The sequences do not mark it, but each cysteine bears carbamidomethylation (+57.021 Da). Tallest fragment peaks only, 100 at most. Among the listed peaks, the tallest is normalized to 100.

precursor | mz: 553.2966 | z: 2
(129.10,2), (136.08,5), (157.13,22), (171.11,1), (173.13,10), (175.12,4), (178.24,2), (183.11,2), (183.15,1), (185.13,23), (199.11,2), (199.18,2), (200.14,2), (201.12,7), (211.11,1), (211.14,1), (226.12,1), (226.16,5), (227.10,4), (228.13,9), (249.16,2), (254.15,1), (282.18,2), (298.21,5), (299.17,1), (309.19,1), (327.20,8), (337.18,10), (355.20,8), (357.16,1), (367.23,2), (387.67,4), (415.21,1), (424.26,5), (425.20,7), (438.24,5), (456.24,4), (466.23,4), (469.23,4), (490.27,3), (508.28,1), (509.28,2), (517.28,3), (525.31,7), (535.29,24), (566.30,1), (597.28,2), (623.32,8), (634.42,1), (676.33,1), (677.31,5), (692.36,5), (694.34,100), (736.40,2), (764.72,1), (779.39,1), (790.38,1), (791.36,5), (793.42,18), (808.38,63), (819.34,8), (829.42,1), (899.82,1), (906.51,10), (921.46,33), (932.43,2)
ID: ALINPQMYR
Estimated probability: 99%
Mods: none
Molecular formula: C49H80N14O13S
Monoisotopic mass: 1104.5750 Da
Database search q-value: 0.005
Neutral mass: 1104.579 Da
Order taken from the database: A1-L2, M7-Y8
Assigned peaks:
- immonium Y, 136.08
- a2, 157.13
- y1, 175.12
- b2, 185.13
- int. IN-CO, 200.14
- int. PQ, 226.12
- int. IN, 228.13
- b3, 298.21
- int. PQM, 357.16
- y3, 469.23
- y4, 597.28
- y5-NH3, 677.31
- y5, 694.34
- y6, 808.38
- y7, 921.46

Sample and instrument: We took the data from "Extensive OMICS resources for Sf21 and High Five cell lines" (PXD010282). Organisms in this study: Spodoptera frugiperda and Trichoplusia ni. The sample: strain: High Five; material: cells; extract: tryptic peptides, high pH reversed-phase prefractionated; method: MaxQuant Andromeda peak list, HCD FTMS. Proteins were proteolysed with trypsin. The peak lists were processed by MaxQuant, which moves fragments of known charge to their 1+ m/z.